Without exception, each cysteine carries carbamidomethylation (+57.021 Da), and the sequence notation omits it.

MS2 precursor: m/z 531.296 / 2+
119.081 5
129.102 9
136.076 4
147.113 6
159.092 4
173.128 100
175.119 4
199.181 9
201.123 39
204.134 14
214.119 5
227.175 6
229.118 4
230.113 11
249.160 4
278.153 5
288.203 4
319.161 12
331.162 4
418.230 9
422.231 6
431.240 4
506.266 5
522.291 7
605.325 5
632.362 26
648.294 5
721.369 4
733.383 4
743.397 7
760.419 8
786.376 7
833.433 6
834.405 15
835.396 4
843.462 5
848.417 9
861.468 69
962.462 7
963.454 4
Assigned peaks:
  129.10 y1-H2O
  147.11 y1
  173.13 a2
  201.12 b2
  204.13 y2
  230.11 internal-TQ
  319.16 y3
  331.16 internal-TQT
  418.23 y4
  422.23 y8-H2O 2+
  431.24 y8 2+
  522.29 parent-H2O 2+
  632.36 y6
  743.40 y7-NH3
  760.42 y7
  843.46 y8-H2O
  861.47 y8
Putative peptide: TVTQTLVDGK
Probability: 99%
Precursor neutral mass: 1060.577 Da
Termini: one end was not made by the enzyme

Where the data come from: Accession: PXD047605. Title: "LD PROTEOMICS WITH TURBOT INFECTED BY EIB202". The sample under study is from Scophthalmus maximus. enzyme=trypsin. Acquisition: HCD on Q Exactive HF.